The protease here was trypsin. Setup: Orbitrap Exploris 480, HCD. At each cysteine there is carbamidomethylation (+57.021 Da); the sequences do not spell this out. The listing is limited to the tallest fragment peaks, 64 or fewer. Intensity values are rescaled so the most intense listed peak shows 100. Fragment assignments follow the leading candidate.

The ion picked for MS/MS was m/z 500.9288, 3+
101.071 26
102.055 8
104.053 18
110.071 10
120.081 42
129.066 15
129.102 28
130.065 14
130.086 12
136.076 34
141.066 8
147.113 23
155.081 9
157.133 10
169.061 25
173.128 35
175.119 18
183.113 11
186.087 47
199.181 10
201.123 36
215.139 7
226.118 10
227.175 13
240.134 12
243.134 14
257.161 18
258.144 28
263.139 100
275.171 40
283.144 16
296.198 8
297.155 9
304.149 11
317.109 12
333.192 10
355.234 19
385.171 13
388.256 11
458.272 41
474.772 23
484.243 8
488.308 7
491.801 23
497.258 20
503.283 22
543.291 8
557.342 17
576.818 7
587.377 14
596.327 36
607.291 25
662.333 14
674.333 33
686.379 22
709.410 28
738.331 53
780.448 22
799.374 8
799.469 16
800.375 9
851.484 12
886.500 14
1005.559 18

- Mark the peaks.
  186.087 is b(2), 120.081 is immonium F, 596.327 is y(5), 136.076 is immonium Y, 709.410 is y(6), 101.071 is immonium Q, 169.061 is b(2)-NH3, 474.772 is y(9)++, 503.283 is y(10)++, 780.448 is y(7), 497.258 is y(4), 355.234 is AAIV internal, 1005.559 is y(10), 175.119 is y(1), 240.134 is PAA internal, 851.484 is y(8), 226.118 is GPA internal, 110.071 is immonium H, 297.155 is GPAA internal, 576.818 is y(11)++

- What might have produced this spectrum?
  GQYFGPAAIVNAHR
ID confidence: 99%

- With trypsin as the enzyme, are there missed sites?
  It has none.

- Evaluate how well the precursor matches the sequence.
  A theoretical m/z of 500.9284 puts the error at +0.8 ppm.

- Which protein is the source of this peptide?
  Fumarate reductase iron-sulfur subunit (C0Q91_20820, A0A3S4EG36, Streptomyces albidoflavus), residues 181 to 194; number of other genes with the same peptide: 2.